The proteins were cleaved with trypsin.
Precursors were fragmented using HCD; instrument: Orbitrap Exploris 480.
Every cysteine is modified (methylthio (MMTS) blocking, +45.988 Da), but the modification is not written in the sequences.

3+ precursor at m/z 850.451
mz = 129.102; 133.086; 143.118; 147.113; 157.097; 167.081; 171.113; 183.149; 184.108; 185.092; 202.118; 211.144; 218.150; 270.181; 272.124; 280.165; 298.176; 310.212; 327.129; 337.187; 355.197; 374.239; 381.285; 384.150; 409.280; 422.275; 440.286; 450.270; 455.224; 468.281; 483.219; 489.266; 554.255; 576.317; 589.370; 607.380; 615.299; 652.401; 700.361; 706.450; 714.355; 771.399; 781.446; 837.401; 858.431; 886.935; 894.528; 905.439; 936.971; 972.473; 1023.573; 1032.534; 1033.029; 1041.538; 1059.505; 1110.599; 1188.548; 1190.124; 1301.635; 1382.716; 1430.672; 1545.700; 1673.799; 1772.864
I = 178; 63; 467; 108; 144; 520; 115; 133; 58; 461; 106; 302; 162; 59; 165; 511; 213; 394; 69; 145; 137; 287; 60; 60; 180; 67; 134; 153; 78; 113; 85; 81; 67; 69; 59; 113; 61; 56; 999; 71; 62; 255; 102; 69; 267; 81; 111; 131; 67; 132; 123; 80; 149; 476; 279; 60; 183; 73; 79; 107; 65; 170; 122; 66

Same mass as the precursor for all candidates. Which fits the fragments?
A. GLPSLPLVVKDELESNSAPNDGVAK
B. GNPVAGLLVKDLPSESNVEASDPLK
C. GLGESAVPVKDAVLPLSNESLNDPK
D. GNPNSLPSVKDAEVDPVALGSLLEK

GLPSLPLVVKDELESNSAPNDGVAK, choice A. Match counts for b and y ions: 22 for A, 1 for B, 3 for C and 1 for D.

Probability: 0.99
What each peak is: 147.113 = y1, 218.150 = y2, 374.239 = y4, 489.266 = y5, 700.361 = y7, 771.399 = y8, 858.431 = y9, 972.473 = y10, 1059.505 = y11, 1188.548 = y12, 1301.635 = y13, 1430.672 = y14, 1545.700 = y15, 1673.799 = y16, 837.401 = y16²⁺, 1772.864 = y17, 886.935 = y17²⁺, 1041.538 = y20²⁺, 1190.124 = y23²⁺, 171.113 = b2, 355.197 = b4, 468.281 = b5, 129.102 = y1-H2O, 1032.534 = y20-H2O²⁺, 1033.029 = y20-NH3²⁺, 337.187 = b4-H2O, 450.270 = b5-H2O, 143.118 = a2, 440.286 = a5, 157.097 = int GV, 167.081 = int PS-H2O, 183.149 = int LP-CO, 185.092 = int PS, 211.144 = int LP, 272.124 = int DGV, 280.165 = int LPS-H2O, 298.176 = int LPS, 310.212 = int PLV, 327.129 = int PND, 384.150 = int PNDG, 409.280 = int PLVV, 483.219 = int PNDGV, 554.255 = int PNDGVA, 607.380 = int PSLPLV, 652.401 = int PLVVKD